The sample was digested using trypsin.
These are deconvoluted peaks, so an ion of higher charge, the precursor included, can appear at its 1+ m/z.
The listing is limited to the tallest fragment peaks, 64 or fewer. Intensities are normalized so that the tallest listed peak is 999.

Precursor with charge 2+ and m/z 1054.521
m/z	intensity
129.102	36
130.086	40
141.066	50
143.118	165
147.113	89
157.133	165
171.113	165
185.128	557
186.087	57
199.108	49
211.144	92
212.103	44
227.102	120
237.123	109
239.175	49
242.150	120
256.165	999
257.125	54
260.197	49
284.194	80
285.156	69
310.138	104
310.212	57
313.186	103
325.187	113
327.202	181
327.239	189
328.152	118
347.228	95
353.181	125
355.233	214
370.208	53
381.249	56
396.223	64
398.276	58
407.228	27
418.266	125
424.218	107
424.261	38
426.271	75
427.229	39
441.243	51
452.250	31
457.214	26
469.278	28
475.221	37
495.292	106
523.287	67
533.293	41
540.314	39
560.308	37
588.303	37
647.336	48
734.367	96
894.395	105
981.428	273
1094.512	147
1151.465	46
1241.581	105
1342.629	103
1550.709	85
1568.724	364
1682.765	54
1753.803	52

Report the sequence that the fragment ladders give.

Neutral precursor mass: 2107.027 Da, from m/z 1054.521 at charge 2+.

y ladder, starting at 19.018 for water plus a proton, read from the C-terminus:
y1 147.113: +128.095 = K
y2 260.197: +113.084 = L/I
y3 347.228: +87.031 = S
y4 418.266: +71.038 = A
y5 533.293: +115.027 = D
y6 647.336: +114.043 = N
y7 734.367: +87.031 = S
y8 894.395: +160.028 = C(+57.02)
y9 981.428: +87.033 = S
y10 1094.512: +113.084 = L/I
y11 1241.581: +147.069 = F
y12 1342.629: +101.048 = T
y14 1568.724: +226.095 = maybe E + P; order not shown
y15 1682.765: +114.041 = N
y16 1753.803: +71.038 = A
Delta mass, final y ion to intact peptide (MH+): 354.23 = a stretch that the mass alone does not identify

The b-ion series, read from the N-terminus, with a start of 1.007 (one proton):
b2 185.128: +184.121 = maybe A + L/I; order not shown
b3 256.165: +71.037 = A
b4 355.233: +99.068 = V
b5 426.271: +71.038 = A
b6 540.314: +114.043 = N

These singly charged ions give only part of the sequence: <gap 184.121>AVAN<gap 226.095>TFLSC[Carbamidomethyl]SNDASLK. Leu and Ile weigh the same, so both are written L.

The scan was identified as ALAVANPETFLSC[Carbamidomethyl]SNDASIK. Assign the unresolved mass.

184.121 = AL (calculated 184.121)
226.095 = PE (calculated 226.095)
Calculated mass 2107.026 Da; observed 2107.027 Da.

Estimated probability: 99%
Peak identities:
y1-H2O	129.102
y1-NH3	130.086
AV-CO internal	143.118
y1	147.113
a2	157.133
AV internal	171.113
b2	185.128
AN internal	186.087
PE-CO internal	199.108
NP internal	212.103
PE internal	227.102
AVA internal	242.150
b3	256.165
y2	260.197
LAV internal	284.194
VAN internal	285.156
PET-H2O internal	310.138
a4	327.239
PET internal	328.152
y3	347.228
b4	355.233
a5	398.276
y4	418.266
b5	426.271
PETF internal	475.221
b6-NH3	523.287
y5	533.293
b6	540.314
PETFL internal	588.303
y6	647.336
y7	734.367
y8	894.395
y9	981.428
y10	1094.512
y11	1241.581
y12	1342.629
y14-H2O	1550.709
y14	1568.724
y15	1682.765
y16	1753.803